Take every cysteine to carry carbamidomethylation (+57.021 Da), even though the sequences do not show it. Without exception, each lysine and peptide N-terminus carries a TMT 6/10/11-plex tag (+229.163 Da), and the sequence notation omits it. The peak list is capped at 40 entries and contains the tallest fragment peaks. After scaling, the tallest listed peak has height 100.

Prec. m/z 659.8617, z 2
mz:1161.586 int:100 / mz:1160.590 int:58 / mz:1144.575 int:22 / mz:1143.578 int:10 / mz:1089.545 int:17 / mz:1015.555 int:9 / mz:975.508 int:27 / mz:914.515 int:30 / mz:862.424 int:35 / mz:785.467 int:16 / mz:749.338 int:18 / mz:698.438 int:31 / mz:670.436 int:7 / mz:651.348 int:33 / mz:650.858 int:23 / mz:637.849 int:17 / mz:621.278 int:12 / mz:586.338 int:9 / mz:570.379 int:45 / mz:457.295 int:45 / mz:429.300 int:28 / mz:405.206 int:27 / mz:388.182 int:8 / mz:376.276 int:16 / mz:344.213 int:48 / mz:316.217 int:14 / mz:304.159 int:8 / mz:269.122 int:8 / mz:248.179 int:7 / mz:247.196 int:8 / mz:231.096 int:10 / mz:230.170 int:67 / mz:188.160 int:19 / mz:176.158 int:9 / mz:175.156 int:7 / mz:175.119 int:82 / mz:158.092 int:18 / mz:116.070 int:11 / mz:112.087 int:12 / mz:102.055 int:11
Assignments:
m/z 175.119: y1 +R
m/z 304.159: y2 +E
m/z 405.206: y3 +T
m/z 621.278: y5 +SE
m/z 749.338: y6 +Q
m/z 862.424: y7 +L
m/z 975.508: y8 +I
m/z 344.213: b1 +N
m/z 457.295: b2 +I
m/z 570.379: b3 +L
m/z 698.438: b4 +Q
m/z 785.467: b5 +S
m/z 914.515: b6 +E
m/z 1015.555: b7 +T
m/z 158.092: y1-NH3
m/z 388.182: y3-NH3
m/z 316.217: a1
m/z 429.300: a2
m/z 650.858: p-H2O²⁺
m/z 651.348: p-NH3²⁺
m/z 231.096: internal-ET
m/z 102.055: imm E
m/z 112.087: imm R-NH3
m/z 230.170: whole tag
First choice: NILQSETER (prob. 0.99)
Mods: only the fixed ones
Theoretical neutral mass: 1317.7091 Da
Mass error: -0.2 ppm
Bonds covered: 8 of 8
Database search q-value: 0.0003
Taxon: Gallus gallus
Neutral mass: 1317.709 Da
Order not fixed by the main ion series: none

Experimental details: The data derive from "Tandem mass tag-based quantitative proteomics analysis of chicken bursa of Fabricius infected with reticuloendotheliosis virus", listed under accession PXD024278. Sampled organism(s): Gallus gallus. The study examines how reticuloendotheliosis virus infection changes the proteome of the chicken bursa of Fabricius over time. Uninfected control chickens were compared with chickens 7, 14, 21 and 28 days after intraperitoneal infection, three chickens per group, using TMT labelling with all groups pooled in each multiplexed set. Enzymatic digestion was performed using trypsin. Tandem mass spectra were obtained on Q Exactive Plus by means of HCD fragmentation.